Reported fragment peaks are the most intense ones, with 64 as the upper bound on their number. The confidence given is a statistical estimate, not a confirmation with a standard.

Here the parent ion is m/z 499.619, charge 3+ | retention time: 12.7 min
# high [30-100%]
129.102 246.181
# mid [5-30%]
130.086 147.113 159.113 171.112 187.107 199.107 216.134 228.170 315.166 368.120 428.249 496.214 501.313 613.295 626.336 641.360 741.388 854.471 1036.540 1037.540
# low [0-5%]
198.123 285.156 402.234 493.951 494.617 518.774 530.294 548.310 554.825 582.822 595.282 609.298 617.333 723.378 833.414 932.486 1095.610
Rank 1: SKSVQLIKDHDVK (99%)
Modifications: none
Calculated mass: 1495.8358 Da
Backbone bonds with an ion: 8 of 12
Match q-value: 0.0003
Observed mass: 1495.835 Da
Fragment matches:
129.102,y1-H2O+
130.086,y1-NH3+
147.113,y1+
159.113,SV-CO internal
187.107,SV internal
198.123,b2-H2O+
199.107,b2-NH3+
216.134,b2+
228.170,y2-H2O+
246.181,y2+
285.156,b3-H2O+
315.166,SVQ internal
368.120,DHD internal
402.234,b4+
428.249,SVQL internal
496.214,KDHD internal
530.294,b5+
548.310,y9++
595.282,y5-H2O+
613.295,y5+
617.333,b11-H2O++
626.336,b11++
641.360,y11++
723.378,y6-H2O+
741.388,y6+
854.471,y7+
1095.610,y9+

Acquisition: The proteins had been digested by trypsin. What were the spectra measured on? Orbitrap Astral.